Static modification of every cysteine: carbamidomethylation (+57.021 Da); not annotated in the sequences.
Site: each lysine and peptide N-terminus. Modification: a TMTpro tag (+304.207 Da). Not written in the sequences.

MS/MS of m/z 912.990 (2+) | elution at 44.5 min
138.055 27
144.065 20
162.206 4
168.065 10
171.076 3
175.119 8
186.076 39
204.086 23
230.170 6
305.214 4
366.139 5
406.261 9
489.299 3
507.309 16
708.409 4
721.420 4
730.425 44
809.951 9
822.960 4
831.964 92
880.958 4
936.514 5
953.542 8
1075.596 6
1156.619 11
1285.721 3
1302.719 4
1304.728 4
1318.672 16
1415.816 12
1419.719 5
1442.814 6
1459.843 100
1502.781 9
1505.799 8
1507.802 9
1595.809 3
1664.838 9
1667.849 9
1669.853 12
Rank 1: TTPPTTATPIR, carrying O-linked sugar of composition HexNAc1Hex1 (+365.132 Da) at an undetermined site - probable
Precursor neutral mass: 1823.965 Da
Labelled peaks: ox HexNAc fragment 138.055, ox HexNAc fragment 144.065, ox HexNAc-2H2O 168.065, y1 175.119, ox HexNAc-H2O 186.076, ox HexNAc 204.086, cleaved tag 305.214, ox HexHexNAc 366.139, b1 406.261, b2-18 489.299, b2 507.309, Y0(2+) 730.425, Y1(2+) 831.964, y9-17 936.514, y9 953.542, b8 1075.596, b10 1285.721, Y0 1459.843

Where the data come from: Species sampled: Homo sapiens. Proteins were cut into peptides with trypsin. Run on Orbitrap Exploris 480, fragmented with HCD.